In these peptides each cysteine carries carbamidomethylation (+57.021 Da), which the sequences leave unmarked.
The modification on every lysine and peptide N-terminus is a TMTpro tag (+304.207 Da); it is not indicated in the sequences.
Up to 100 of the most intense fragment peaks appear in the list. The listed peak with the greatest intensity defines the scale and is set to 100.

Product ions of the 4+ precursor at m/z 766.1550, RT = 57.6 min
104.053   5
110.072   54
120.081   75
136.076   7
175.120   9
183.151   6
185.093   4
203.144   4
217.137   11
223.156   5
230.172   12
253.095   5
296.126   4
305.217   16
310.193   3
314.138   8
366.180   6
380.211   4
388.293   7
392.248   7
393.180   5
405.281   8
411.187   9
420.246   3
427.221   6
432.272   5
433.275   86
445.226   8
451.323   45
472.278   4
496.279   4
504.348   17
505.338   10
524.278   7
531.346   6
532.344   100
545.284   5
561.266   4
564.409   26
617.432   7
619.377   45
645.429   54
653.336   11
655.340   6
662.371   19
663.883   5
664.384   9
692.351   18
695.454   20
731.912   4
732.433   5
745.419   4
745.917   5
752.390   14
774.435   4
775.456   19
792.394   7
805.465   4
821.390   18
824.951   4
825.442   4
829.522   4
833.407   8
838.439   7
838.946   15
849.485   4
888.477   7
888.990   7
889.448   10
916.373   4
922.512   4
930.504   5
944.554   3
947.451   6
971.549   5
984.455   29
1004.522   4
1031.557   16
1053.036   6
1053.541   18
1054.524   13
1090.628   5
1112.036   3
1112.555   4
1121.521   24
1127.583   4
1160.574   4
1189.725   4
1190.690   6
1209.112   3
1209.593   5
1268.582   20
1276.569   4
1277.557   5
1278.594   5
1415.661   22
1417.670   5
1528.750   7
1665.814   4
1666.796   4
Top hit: QVLPPSELLDHLFFHYEFQNQR
Assignment confidence: 99%
Theoretical neutral mass: 3060.5782 Da
Error: +4.1 ppm
Explained intensity: 55%
Bonds covered: 16 of 21
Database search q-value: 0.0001
Protein match: NLR family member X1 (Nlrx1, Q3TL44)
Position in protein: 668-689
Neutral mass: 3060.591 Da
Matched peaks: imm H (110.07) | imm F (120.08) | imm Y (136.08) | y(1) (175.12) | internal PS (185.09) | internal DH (253.10) | internal PSE-H2O (296.13) | cleaved tag (305.22) | internal PSE (314.14) | internal LDH (366.18) | a(1) (405.28) | internal PPSE (411.19) | internal PSEL (427.22) | b(1) (433.28) | a(2) (504.35) | internal PPSEL (524.28) | b(2) (532.34) | y(4) (545.28) | y(8)++ (561.27) | a(3) (617.43) | b(3) (645.43) | y(5) (692.35) | y(6) (821.39) | y(12)++ (833.41) | b(13)-NH3++ (888.99) | y(14)++ (947.45) | y(7) (984.46) | y(17)++ (1112.04) | y(8) (1121.52) | y(18)++ (1160.57) | y(19)++ (1209.11) | y(9) (1268.58) | y(10) (1415.66) | y(11) (1528.75) | y(12) (1665.81)

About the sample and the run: The sample comes from Mus musculus. The sample: material: medial prefrontal cortex. The digestion used trypsin. Instrument used: Orbitrap Fusion Lumos.